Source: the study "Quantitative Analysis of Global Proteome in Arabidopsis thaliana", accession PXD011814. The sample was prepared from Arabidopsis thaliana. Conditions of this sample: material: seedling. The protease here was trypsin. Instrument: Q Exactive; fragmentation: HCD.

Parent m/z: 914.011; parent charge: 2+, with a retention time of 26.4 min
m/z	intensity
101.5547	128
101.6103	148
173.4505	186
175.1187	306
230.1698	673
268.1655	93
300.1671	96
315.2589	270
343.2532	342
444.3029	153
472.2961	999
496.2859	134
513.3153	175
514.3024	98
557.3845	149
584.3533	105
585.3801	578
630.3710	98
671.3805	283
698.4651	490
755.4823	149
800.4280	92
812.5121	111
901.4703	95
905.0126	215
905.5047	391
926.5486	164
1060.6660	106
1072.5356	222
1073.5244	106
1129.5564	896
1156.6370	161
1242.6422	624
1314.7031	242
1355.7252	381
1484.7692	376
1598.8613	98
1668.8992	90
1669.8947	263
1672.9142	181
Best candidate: [TMT6plex]-LEILGGNTESAPVAAR
Conf.: high
Close rivals: n/a
PTMs: a TMT 6/10/11-plex tag on the N-terminus | Theoretical neutral mass: 1826.0101 Da | Explained intensity: 86% | Measured neutral mass: 1826.007 Da
Fragment assignments: 472.2961 -> b2+; 1129.5564 -> y12+; 230.1698 -> cleaved tag; 1242.6422 -> y13+; 585.3801 -> b3+; 698.4651 -> b4+; 905.5047 -> parent-NH3++; 1355.7252 -> y14+; 1484.7692 -> y15+; 343.2532 -> b1+; 175.1187 -> y1+; 671.3805 -> y7+; 315.2589 -> a1+; 1314.7031 -> b11+; 1072.5356 -> y11+; 905.0126 -> parent-H2O++; 513.3153 -> y5+; 926.5486 -> b7+; 1156.6370 -> b9+; 444.3029 -> a2+; 755.4823 -> b5+; 557.3845 -> a3+; 496.2859 -> y5-NH3+; 812.5121 -> b6+; 584.3533 -> y6+; 300.1671 -> y3-NH3+; 901.4703 -> y9+; 268.1655 -> int APV; 800.4280 -> y8+